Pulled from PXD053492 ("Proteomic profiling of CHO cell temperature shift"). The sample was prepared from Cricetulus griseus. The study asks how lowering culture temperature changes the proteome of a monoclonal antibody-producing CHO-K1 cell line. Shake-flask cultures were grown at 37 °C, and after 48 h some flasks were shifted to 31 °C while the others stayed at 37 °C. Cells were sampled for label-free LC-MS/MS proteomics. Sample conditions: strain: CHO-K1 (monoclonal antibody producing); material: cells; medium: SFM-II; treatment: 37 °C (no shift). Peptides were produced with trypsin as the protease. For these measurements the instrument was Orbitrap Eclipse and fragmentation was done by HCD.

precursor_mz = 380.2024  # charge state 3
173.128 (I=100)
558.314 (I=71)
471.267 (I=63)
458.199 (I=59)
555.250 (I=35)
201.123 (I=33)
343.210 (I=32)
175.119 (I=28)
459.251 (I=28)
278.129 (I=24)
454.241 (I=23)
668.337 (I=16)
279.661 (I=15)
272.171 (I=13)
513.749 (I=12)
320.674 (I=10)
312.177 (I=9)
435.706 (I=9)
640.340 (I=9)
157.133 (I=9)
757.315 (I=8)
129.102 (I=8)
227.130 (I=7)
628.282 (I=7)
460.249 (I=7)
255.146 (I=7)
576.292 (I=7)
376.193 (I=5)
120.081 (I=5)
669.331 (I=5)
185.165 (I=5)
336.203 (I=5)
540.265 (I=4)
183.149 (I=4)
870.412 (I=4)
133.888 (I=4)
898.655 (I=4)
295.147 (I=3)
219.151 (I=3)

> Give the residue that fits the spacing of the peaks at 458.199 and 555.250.
Subtraction gives 97.051, which matches the residue mass of proline (P) (97.053).

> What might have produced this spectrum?
DRGEPLQAPR - 99%

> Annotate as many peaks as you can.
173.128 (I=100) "none"
558.314 (I=71) "none"
471.267 (I=63) "y4"
458.199 (I=59) "b4"
555.250 (I=35) "b5"
201.123 (I=33) "none"
343.210 (I=32) "y3"
175.119 (I=28) "y1"
459.251 (I=28) "none"
278.129 (I=24) "b5++"
454.241 (I=23) "y4-NH3"
668.337 (I=16) "b6"
279.661 (I=15) "none"
272.171 (I=13) "y2"
513.749 (I=12) "none"
320.674 (I=10) "none"
312.177 (I=9) "none"
435.706 (I=9) "none"
640.340 (I=9) "a6"
157.133 (I=9) "none"
757.315 (I=8) "none"
129.102 (I=8) "none"
227.130 (I=7) "none"
628.282 (I=7) "none"
460.249 (I=7) "none"
255.146 (I=7) "y2-NH3"
576.292 (I=7) "none"
376.193 (I=5) "none"
120.081 (I=5) "none"
669.331 (I=5) "none"
185.165 (I=5) "none"
336.203 (I=5) "none"
540.265 (I=4) "none"
183.149 (I=4) "none"
870.412 (I=4) "none"
133.888 (I=4) "none"
898.655 (I=4) "none"
295.147 (I=3) "none"
219.151 (I=3) "none"

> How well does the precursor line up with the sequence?
Compared with the calculated m/z (380.2036), the error amounts to -3.2 ppm.

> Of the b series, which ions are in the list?
b4, b5 and b6.

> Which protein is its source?
Gag polyprotein (gag, A0A7T1TE35), residues 576 to 585; it is shared, with other genes numbering 1.

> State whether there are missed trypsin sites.
1 missed, following R2.